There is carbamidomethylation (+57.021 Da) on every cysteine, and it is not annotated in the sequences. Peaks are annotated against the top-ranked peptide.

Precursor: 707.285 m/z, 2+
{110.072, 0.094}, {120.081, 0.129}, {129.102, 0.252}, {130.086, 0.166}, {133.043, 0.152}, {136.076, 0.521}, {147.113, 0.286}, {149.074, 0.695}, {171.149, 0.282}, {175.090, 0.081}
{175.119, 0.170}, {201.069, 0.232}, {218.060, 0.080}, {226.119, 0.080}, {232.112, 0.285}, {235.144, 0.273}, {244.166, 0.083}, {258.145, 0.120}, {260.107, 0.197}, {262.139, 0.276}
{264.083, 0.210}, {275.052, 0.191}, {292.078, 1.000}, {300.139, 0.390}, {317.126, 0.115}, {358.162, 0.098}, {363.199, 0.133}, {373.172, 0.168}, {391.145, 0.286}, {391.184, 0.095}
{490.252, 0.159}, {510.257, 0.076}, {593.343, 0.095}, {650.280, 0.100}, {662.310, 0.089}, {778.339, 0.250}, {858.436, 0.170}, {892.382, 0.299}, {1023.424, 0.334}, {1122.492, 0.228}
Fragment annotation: 147.113 y1+ +K, 262.139 y2+ +D, 391.184 y3+ +E, 490.252 y4+ +V, 650.280 y5+ +C, 778.339 y7+ +AG, 892.382 y8+ +N, 1023.424 y9+ +M, 1122.492 y10+ +V, 292.078 b2+ +MC, 391.145 b3+ +V, 129.102 y1-H2O+, 130.086 y1-NH3+, 373.172 y3-H2O+, 264.083 a2+, 218.060 int(GC), 232.112 int(CV-CO), 260.107 int(CV), 317.126 int(MNA), 133.043 Imm-C(cam)
Candidate peptides:
  MCVMNAGCVEDK | high, 99%
Molecular formula: C54H92N16O20S4
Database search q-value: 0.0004

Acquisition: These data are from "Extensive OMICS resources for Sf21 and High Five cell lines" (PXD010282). Species in the dataset: Spodoptera frugiperda and Trichoplusia ni. Conditions of this sample: strain: Sf21; material: cells; extract: tryptic peptides, high pH reversed-phase prefractionated; method: MaxQuant Andromeda peak list, HCD FTMS. Peptides were produced with trypsin as the protease. Multiply charged fragments may be listed at their singly charged m/z, since the data were charge-deconvoluted.